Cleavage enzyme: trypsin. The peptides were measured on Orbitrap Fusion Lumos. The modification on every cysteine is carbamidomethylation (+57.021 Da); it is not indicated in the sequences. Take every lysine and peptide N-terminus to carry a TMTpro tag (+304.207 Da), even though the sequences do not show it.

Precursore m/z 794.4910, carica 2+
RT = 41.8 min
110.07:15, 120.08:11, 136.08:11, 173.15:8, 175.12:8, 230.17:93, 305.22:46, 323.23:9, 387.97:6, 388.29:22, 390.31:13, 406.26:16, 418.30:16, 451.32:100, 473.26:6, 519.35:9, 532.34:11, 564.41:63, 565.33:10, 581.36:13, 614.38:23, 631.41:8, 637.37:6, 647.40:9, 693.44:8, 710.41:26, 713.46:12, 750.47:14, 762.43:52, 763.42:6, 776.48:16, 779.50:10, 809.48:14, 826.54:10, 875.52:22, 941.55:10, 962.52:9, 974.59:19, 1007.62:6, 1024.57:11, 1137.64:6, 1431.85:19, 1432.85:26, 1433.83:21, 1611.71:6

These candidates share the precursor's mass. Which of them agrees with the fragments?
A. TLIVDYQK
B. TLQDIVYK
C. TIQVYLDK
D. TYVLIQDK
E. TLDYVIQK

Option B.

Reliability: 99%
Ion assignments: y1 = 451.32, y2 = 614.38, y3 = 713.46, y4 = 826.54, b1 = 406.26, b2 = 519.35, b3 = 647.40, b4 = 762.43, b5 = 875.52, b6 = 974.59, b7 = 1137.64, imm Y = 136.08, whole tag = 305.22